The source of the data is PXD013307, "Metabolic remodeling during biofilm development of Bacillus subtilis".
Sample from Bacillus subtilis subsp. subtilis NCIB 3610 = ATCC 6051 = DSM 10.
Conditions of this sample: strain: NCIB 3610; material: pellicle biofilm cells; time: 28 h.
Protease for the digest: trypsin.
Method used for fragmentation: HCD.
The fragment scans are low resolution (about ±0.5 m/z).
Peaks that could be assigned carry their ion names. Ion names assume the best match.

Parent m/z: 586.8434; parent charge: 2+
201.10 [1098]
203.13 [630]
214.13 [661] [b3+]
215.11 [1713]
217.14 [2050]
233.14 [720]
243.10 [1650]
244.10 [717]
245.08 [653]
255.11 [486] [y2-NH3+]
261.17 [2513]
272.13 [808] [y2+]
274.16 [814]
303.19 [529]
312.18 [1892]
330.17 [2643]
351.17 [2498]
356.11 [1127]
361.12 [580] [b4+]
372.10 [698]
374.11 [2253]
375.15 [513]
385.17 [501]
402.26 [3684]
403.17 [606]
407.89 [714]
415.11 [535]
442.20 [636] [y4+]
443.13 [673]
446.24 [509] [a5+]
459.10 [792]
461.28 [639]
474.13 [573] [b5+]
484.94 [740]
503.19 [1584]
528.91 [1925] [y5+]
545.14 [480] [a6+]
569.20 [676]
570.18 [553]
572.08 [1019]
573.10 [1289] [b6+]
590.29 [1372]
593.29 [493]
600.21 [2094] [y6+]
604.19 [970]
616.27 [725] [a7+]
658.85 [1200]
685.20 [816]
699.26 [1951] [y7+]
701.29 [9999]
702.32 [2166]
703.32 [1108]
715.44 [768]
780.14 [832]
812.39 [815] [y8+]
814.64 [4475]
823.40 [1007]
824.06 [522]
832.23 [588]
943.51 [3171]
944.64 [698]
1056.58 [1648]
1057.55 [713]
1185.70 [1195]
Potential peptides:
#1 GGVFLVASAVPR (confidence 90%)
Modifications: none
Precursor error: +0.8 ppm
Cleavages seen: 7 of 11
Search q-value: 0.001
Source protein: Uncharacterized protein YetN (yetN, O06490)
Protein positions: 122-133
Precursor neutral mass: 1171.672 Da